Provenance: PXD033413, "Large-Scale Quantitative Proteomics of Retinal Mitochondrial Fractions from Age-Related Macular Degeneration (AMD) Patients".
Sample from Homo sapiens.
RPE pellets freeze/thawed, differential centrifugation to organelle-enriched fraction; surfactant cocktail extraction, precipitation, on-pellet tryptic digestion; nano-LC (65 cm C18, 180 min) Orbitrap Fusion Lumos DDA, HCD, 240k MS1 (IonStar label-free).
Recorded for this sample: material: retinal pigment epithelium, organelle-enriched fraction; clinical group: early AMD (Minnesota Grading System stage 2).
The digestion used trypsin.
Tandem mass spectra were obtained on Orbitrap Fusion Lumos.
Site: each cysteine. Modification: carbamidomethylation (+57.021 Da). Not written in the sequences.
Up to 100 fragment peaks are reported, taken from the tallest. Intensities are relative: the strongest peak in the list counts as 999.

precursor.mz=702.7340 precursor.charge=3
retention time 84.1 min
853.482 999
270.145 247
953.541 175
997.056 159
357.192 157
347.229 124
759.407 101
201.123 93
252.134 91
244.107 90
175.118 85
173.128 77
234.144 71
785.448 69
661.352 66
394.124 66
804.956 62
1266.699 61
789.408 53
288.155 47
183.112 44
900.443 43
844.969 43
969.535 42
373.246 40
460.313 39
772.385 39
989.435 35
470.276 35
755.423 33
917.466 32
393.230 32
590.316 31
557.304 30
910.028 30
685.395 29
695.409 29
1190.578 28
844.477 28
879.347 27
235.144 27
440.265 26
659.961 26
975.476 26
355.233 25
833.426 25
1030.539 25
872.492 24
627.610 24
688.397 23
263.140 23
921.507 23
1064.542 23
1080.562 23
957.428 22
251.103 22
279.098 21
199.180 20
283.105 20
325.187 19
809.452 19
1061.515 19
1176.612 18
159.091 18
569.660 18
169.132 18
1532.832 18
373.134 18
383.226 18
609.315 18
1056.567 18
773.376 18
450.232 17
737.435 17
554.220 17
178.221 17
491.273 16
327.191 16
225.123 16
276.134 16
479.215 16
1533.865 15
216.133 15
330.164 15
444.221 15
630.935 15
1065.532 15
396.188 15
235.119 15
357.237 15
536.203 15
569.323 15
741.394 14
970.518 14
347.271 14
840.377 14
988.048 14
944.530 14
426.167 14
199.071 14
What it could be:
1) ISSLPVSRPISPSPSAILER - 99%
Error: -2.0 ppm
Matched intensity: 51%
Protein: Sickle tail protein homolog (KIAA1217, Q5T5P2)
Observed mass: 2105.180 Da
Peak identities: y1 at 175.118; y6 at 688.397; y7 at 785.448; y7++ at 393.230; y9 at 969.535; y10 at 1056.567; y12 at 1266.699; y14++ at 755.423; y15++ at 804.956; y16++ at 853.482; y17++ at 910.028; y18++ at 953.541; y19++ at 997.056; b2 at 201.123; b3 at 288.155; y16-H2O++ at 844.477; y16-NH3++ at 844.969; y18-H2O++ at 944.530; y19-H2O++ at 988.048; b2-H2O at 183.112; b3-H2O at 270.145; b4-H2O at 383.226; a2 at 173.128